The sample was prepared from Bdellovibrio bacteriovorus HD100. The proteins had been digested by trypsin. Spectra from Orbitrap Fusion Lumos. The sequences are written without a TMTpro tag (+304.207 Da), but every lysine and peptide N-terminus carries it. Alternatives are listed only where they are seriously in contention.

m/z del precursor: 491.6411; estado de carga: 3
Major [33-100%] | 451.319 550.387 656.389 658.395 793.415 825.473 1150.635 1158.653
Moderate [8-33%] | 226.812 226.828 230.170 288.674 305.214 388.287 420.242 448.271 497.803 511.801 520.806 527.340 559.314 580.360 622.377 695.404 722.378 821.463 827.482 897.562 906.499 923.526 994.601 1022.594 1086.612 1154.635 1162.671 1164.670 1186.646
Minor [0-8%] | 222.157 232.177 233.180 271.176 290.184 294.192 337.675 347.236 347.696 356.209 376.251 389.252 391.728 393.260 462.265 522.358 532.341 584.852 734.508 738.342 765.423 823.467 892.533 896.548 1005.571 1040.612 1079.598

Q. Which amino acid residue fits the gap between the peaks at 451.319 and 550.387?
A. A difference of 99.068 is observed; it matches valine (V), residue mass 99.068.

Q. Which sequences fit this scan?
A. DRYAIVK, 98%

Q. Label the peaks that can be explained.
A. b2++ (288.67) | intact tag (305.21) | b1 (420.24) | y1 (451.32) | b5++ (462.27) | b6++ (511.80) | y6++ (527.34) | y2 (550.39) | b2-NH3 (559.31) | b3-NH3 (722.38) | y4 (734.51) | b4-NH3 (793.42) | b5-NH3 (906.50) | b5 (923.53) | a6 (994.60) | b6-NH3 (1005.57) | b6 (1022.59)

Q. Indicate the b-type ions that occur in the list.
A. b1, b2, b5 and b6.

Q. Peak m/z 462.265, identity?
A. m/z 462.265 represents b5++, namely the first 5 residues (DRYAI), charge 2+.

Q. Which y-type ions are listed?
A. y1, y2, y4 and y6.

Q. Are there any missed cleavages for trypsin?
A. 1 found, after R2.